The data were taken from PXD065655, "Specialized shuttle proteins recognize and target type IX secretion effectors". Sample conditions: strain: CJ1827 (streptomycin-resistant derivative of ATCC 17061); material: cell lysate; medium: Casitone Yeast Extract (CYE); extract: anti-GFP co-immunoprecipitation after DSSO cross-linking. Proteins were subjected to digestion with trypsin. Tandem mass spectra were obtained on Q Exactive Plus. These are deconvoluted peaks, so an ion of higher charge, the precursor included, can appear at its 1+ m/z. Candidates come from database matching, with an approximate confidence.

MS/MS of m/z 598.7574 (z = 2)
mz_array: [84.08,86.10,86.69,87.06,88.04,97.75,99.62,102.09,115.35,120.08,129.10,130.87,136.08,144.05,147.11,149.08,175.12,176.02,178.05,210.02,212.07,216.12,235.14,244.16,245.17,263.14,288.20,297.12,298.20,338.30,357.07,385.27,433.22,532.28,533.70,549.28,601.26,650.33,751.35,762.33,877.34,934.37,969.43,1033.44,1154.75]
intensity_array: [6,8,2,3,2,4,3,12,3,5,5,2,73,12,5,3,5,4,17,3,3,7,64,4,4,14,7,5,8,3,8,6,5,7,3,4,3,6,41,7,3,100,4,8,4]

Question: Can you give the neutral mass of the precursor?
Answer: The m/z less the proton mass (1.00728), all multiplied by 2, is 1195.500 Da.

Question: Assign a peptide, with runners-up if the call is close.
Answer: YVGDDDDEIR, probability 99%

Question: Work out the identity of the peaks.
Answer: 175.12 = y1, 288.20 = y2, 532.28 = y4, 762.33 = y6, 877.34 = y7, 934.37 = y8, 1033.44 = y9, 263.14 = b2, 235.14 = a2, 86.10 = imm L/I, 88.04 = imm D, 136.08 = imm Y

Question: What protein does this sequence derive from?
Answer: Uncharacterized protein (SAMN05444388_10735, A0A1M5QID9), residues 48 to 57; number of other genes with the same peptide: 1.

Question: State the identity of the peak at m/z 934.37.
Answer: The peak at m/z 934.37 is y8: the last 8 residues (GDDDDEIR), charge 1+.